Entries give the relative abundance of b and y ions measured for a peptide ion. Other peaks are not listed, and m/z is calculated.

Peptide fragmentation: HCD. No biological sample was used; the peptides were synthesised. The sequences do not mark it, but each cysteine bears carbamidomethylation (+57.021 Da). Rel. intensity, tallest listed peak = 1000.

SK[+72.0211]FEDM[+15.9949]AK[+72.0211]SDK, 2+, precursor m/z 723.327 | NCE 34
147.1128 = 252 y1 | 262.1397 = 90 y2 | 288.1554 = 1000 b2 | 349.1718 = 348 y3 | 384.1838 = 24 y6^2 | 435.2238 = 256 b3
506.2186 = 27 y8^2 | 549.2878 = 276 y4 | 579.7528 = 16 y9^2 | 620.3250 = 187 y5 | 679.8109 = 19 y10^2 | 767.3604 = 185 y6
882.3873 = 304 y7 | 897.3658 = 18 b7 | 1011.4299 = 432 y8 | 1097.4819 = 17 b8 | 1158.4983 = 870 y9

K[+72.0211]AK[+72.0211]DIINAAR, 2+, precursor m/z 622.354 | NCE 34
175.1190 = 260 y1 | 246.1561 = 56 y2 | 272.1605 = 231 b2 | 317.1932 = 71 y3 | 431.2361 = 266 y4 | 472.2766 = 375 b3
486.7773 = 46 y8^2 | 544.3202 = 370 y5 | 587.3035 = 148 b4 | 657.4042 = 458 y6 | 700.3876 = 52 b5 | 772.4312 = 821 y7
972.5472 = 1000 y8 | 1043.5844 = 685 y9

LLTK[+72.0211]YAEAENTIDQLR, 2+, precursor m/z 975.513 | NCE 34
175.1190 = 249 y1 | 227.1754 = 193 b2 | 288.2030 = 72 y2 | 328.2231 = 42 b3 | 416.2616 = 401 y3 | 528.3392 = 57 b4
531.2885 = 198 y4 | 644.3726 = 73 y5 | 691.4025 = 27 b5 | 745.4203 = 98 y6 | 859.4632 = 292 y7 | 988.5058 = 274 y8
1059.5430 = 598 y9 | 1188.5854 = 530 y10 | 1259.6227 = 1000 y11 | 1422.6859 = 886 y12 | 1622.8020 = 103 y13 | 1723.8497 = 99 y14

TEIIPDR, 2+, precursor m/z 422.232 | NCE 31
175.1190 = 655 y1 | 231.0975 = 819 b2 | 290.1459 = 51 y2 | 344.1816 = 235 b3 | 387.1987 = 1000 y3 | 500.2827 = 371 y4
554.3184 = 13 b5 | 613.3668 = 811 y5 | 669.3454 = 24 b6 | 742.4094 = 35 y6

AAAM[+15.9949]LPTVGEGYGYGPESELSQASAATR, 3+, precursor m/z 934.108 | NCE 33
143.0815 = 90 b2 | 175.1190 = 242 y1 | 214.1186 = 221 b3 | 276.1666 = 188 y2 | 347.2037 = 213 y3 | 361.1540 = 349 b4
418.2408 = 223 y4 | 474.2381 = 277 b5 | 505.2729 = 482 y5 | 576.3100 = 546 y6 | 672.3385 = 38 b7 | 673.8309 = 91 y13^2
702.3417 = 47 y14^2 | 704.3686 = 353 y7 | 771.4069 = 186 b8 | 791.4006 = 1000 y8 | 828.4284 = 32 b9 | 904.4847 = 622 y9
957.4710 = 54 b10 | 1014.4924 = 55 b11 | 1033.5272 = 326 y10 | 1120.5593 = 513 y11 | 1177.5558 = 57 b12 | 1234.5773 = 64 b13
1249.6019 = 139 y12 | 1346.6547 = 401 y13 | 1397.6406 = 60 b14 | 1403.6761 = 460 y14 | 1454.6620 = 37 b15 | 1566.7395 = 53 y15
1623.7609 = 85 y16

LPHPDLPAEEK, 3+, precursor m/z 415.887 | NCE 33
147.1128 = 930 y1 | 211.1441 = 42 b2 | 276.1554 = 343 y2 | 280.6450 = 142 b5^2 | 287.1476 = 297 y5^2 | 348.2030 = 357 b3
405.1980 = 144 y3 | 449.7295 = 60 y8^2 | 476.2351 = 490 y4 | 518.2589 = 89 y9^2 | 560.2827 = 533 b5 | 573.2878 = 1000 y5
673.3668 = 184 b6 | 686.3719 = 205 y6 | 801.3989 = 70 y7 | 898.4517 = 686 y8

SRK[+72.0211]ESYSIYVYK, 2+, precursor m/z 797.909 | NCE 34
147.1128 = 485 y1 | 244.1404 = 26 b2 | 310.1761 = 897 y2 | 409.2445 = 206 y3 | 455.7169 = 141 b7^2 | 512.2589 = 68 b8^2
572.3079 = 169 y4 | 573.2991 = 103 b4 | 593.7906 = 58 b9^2 | 643.3248 = 29 b10^2 | 660.3311 = 33 b5 | 754.3932 = 62 y11^2
823.3945 = 81 b6 | 910.4265 = 455 b7 | 1022.5193 = 66 y8 | 1023.5106 = 1000 b8 | 1186.5739 = 992 b9 | 1285.6423 = 613 b10
1448.7056 = 159 b11

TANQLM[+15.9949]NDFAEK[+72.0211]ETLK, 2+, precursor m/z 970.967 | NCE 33
147.1128 = 412 y1 | 173.0921 = 471 b2 | 260.1969 = 234 y2 | 287.1350 = 262 b3 | 361.2445 = 464 y3 | 415.1936 = 456 b4
490.2871 = 561 y4 | 528.2776 = 224 b5 | 690.4033 = 642 y5 | 819.4458 = 493 y6 | 890.4829 = 528 y7 | 1037.5514 = 603 y8
1152.5782 = 412 y9 | 1266.6212 = 1000 y10 | 1413.6566 = 585 y11 | 1526.7407 = 377 y12

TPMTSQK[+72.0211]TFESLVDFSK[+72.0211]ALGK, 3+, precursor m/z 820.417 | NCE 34
147.1128 = 321 y1 | 199.1077 = 92 b2 | 204.1343 = 438 y2 | 317.2183 = 273 y3 | 388.2554 = 281 y4 | 423.7049 = 143 b7^2
431.1959 = 109 b4 | 474.2288 = 202 b8^2 | 588.3715 = 211 y5 | 612.2842 = 62 b10^2 | 646.2865 = 138 b6 | 675.4036 = 396 y6
822.4720 = 354 y7 | 846.4026 = 348 b7 | 937.4989 = 1000 y8 | 947.4503 = 370 b8 | 1036.5674 = 707 y9 | 1094.5187 = 156 b9
1149.6514 = 102 y10 | 1223.5613 = 127 b10 | 1236.6835 = 150 y11 | 1310.5933 = 114 b11 | 1365.7261 = 48 y12

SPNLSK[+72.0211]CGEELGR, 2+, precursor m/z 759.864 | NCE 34
175.1190 = 1000 y1 | 185.0921 = 422 b2 | 232.1404 = 233 y2 | 299.1350 = 487 b3 | 345.2245 = 237 y3 | 410.6845 = 20 y7^2
412.2191 = 308 b4 | 474.2671 = 220 y4 | 499.2511 = 87 b5 | 510.7426 = 29 y8^2 | 603.3097 = 69 y5 | 644.2979 = 23 b11^2
660.3311 = 510 y6 | 916.4193 = 28 b8 | 1174.5045 = 53 b10 | 1287.5885 = 68 b11

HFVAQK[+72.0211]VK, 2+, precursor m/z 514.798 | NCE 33
147.1128 = 281 y1 | 246.1812 = 149 y2 | 285.1346 = 1000 b2 | 384.2030 = 155 b3 | 392.2110 = 129 b6^2 | 446.2973 = 218 y3
455.2401 = 100 b4 | 574.3559 = 96 y4 | 583.2987 = 203 b5 | 645.3930 = 463 y5 | 744.4614 = 957 y6 | 783.4148 = 246 b6
882.4832 = 56 b7 | 891.5298 = 808 y7

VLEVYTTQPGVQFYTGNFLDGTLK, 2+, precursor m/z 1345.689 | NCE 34
147.1128 = 57 y1 | 213.1598 = 570 b2 | 260.1969 = 75 y2 | 342.2024 = 1000 b3 | 361.2445 = 31 y3 | 418.2660 = 297 y4
441.2708 = 256 b4 | 533.2930 = 159 y5 | 604.3341 = 75 b5 | 646.3770 = 110 y6 | 705.3818 = 23 b6 | 793.4454 = 119 y7
878.9489 = 33 y16^2 | 907.4883 = 85 y8 | 934.4880 = 31 b8 | 964.5098 = 218 y9 | 1065.5575 = 264 y10 | 1228.6208 = 224 y11
1375.6892 = 163 y12 | 1503.7478 = 81 y13 | 1602.8163 = 11 y14 | 1659.8376 = 51 y15 | 1756.8905 = 372 y16 | 1985.9967 = 13 y18

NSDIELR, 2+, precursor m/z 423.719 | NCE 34
175.1190 = 872 y1 | 202.0822 = 194 b2 | 265.6685 = 31 y4^2 | 288.2030 = 932 y2 | 317.1092 = 57 b3 | 417.2456 = 878 y3
530.3297 = 1000 y4 | 645.3566 = 642 y5 | 732.3887 = 355 y6

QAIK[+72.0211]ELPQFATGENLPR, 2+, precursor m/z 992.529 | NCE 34
175.1190 = 22 y1 | 200.1030 = 104 b2 | 272.1717 = 88 y2 | 313.1870 = 190 b3 | 499.2987 = 52 y4 | 513.3031 = 40 b4
615.3173 = 23 y11^2 | 628.3413 = 9 y5 | 642.3457 = 62 b5 | 671.8593 = 8 y12^2 | 685.3628 = 55 y6 | 755.4298 = 17 b6
786.4105 = 75 y7 | 857.4476 = 93 y8 | 1004.5160 = 86 y9 | 1132.5746 = 36 y10 | 1229.6273 = 1000 y11 | 1342.7114 = 195 y12
1471.7540 = 151 y13 | 1671.8701 = 85 y14 | 1784.9541 = 18 y15